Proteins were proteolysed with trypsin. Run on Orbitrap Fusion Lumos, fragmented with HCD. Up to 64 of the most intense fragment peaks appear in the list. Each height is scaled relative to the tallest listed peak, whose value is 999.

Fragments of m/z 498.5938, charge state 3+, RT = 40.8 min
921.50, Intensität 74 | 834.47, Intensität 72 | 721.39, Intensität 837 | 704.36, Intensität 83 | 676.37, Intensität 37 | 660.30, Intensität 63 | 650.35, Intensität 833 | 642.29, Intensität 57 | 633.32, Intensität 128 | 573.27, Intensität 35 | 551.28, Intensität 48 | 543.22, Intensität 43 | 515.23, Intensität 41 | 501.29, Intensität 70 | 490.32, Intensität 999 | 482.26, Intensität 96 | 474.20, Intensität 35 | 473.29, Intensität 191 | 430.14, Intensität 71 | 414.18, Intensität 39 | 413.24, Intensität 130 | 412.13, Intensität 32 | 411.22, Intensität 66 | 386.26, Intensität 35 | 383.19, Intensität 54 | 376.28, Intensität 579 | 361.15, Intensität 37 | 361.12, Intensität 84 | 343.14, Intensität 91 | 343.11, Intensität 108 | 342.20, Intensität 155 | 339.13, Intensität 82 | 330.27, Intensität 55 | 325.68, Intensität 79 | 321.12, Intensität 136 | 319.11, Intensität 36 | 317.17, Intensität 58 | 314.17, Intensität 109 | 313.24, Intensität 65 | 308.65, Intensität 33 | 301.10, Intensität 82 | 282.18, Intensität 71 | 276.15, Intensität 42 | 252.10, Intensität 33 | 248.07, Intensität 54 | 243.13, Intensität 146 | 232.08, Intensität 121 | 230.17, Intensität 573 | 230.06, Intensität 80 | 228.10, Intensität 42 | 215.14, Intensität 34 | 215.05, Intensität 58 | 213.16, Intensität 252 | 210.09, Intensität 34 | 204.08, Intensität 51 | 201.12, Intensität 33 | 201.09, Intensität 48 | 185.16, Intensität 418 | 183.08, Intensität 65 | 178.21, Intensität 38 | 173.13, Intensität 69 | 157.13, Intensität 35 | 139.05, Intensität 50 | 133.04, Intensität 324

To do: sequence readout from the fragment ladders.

Converting the precursor at m/z 498.5938 (3+) to neutral mass gives 1492.760 Da.

The y-ion series, read from the C-terminus, with a start of 19.018 (water plus a proton):
y1 376.28: +357.26 = K(+229.16)
y2 490.32: +114.04 = N
y3 650.35: +160.03 = C(+57.02)
y4 721.39: +71.04 = A
y5 834.47: +113.08 = L/I
y6 921.50: +87.03 = S
From the end of the y ladder to the whole peptide (MH+): 572.27 = a gap of unknown composition

b series, read from the N-terminus, starting from a proton (1.007):
b2 213.16: +212.15 = a gap that could be L/I + V
b3 342.20: +129.04 = E
b4 413.24: +71.04 = A
b5 573.27: +160.03 = C(+57.02)
b6 660.30: +87.03 = S

These singly charged ions give only part of the sequence: [212.15 Da]EAC[Carbamidomethyl]SLAC[Carbamidomethyl]NK[TMT6plex]. Each L may be isoleucine.

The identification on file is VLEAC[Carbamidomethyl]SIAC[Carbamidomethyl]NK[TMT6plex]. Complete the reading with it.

- VL: calculated 212.152, observed 212.15
Total: 1492.758 Da calculated, 1492.760 Da from the precursor.

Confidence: confident, 99%
Fragment assignments:
m/z 133.04: imm C(cam)
m/z 173.13: SI-CO internal
m/z 183.08: EA-H2O internal
m/z 185.16: a2
m/z 201.09: EA internal
m/z 201.12: SI internal
m/z 204.08: AC[Carbamidomethyl]-CO internal
m/z 213.16: b2
m/z 215.14: LE-CO internal
m/z 230.06: C[Carbamidomethyl]S-H2O internal
m/z 230.17: tag ion
m/z 232.08: AC[Carbamidomethyl] internal
m/z 243.13: LE internal
m/z 248.07: C[Carbamidomethyl]S internal
m/z 301.10: AC[Carbamidomethyl]S-H2O internal
m/z 314.17: LEA internal
m/z 317.17: y3-NH3 2+
m/z 319.11: AC[Carbamidomethyl]S internal
m/z 325.68: y3 2+
m/z 342.20: b3
m/z 343.11: EAC[Carbamidomethyl]-H2O internal
m/z 343.14: C[Carbamidomethyl]SI-H2O internal
m/z 361.12: EAC[Carbamidomethyl] internal
m/z 361.15: C[Carbamidomethyl]SI internal
m/z 376.28: y1
m/z 413.24: b4
m/z 473.29: y2-NH3
m/z 474.20: LEAC[Carbamidomethyl] internal
m/z 490.32: y2
m/z 573.27: b5
m/z 633.32: y3-NH3
m/z 642.29: b6-H2O
m/z 650.35: y3
m/z 660.30: b6
m/z 704.36: y4-NH3
m/z 721.39: y4
m/z 834.47: y5
m/z 921.50: y6